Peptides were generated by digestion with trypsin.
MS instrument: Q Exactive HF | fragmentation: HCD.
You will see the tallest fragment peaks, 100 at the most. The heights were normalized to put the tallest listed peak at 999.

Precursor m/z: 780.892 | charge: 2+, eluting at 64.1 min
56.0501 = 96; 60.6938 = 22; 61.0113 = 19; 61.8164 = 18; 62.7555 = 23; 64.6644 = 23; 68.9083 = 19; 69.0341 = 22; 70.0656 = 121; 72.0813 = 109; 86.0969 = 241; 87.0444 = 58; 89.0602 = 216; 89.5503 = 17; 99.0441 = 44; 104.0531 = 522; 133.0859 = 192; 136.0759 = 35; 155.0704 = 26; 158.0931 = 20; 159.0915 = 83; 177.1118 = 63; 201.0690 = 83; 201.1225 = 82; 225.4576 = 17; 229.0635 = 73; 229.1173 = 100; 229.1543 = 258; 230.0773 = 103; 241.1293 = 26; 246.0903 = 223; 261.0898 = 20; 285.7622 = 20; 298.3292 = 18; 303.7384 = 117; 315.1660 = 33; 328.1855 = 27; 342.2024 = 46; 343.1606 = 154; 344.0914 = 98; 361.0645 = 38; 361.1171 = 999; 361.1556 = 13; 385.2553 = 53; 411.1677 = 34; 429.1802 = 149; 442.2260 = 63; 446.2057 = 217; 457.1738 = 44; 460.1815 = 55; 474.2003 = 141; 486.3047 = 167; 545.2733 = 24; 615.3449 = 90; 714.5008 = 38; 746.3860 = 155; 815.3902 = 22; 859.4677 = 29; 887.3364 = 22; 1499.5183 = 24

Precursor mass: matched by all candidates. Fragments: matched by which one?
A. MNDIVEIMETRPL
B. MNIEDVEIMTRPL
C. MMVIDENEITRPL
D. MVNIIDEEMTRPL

MNDIVEIMETRPL, candidate A. b and y ions matched to peaks: 10 for A, 5 for B, 3 for C and 5 for D.

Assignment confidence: 99%
Fragment matches: [(70.0656, "immonium P"), (72.0813, "immonium V"), (86.0969, "immonium L/I"), (104.0531, "immonium M"), (201.1225, "internal DI-28"), (229.0635, "b2-17"), (229.1173, "internal DI"), (229.1543, "y2"), (230.0773, "internal ND"), (246.0903, "b2"), (261.0898, "internal ME"), (328.1855, "internal DIV"), (342.2024, "internal IVE"), (343.1606, "internal NDI"), (344.0914, "b3-17"), (361.1171, "b3"), (385.2553, "y3"), (442.2260, "internal NDIV"), (446.2057, "a4"), (457.1738, "b4-17"), (474.2003, "b4"), (486.3047, "y4"), (615.3449, "y5"), (746.3860, "y6"), (815.3902, "b7"), (859.4677, "y7")]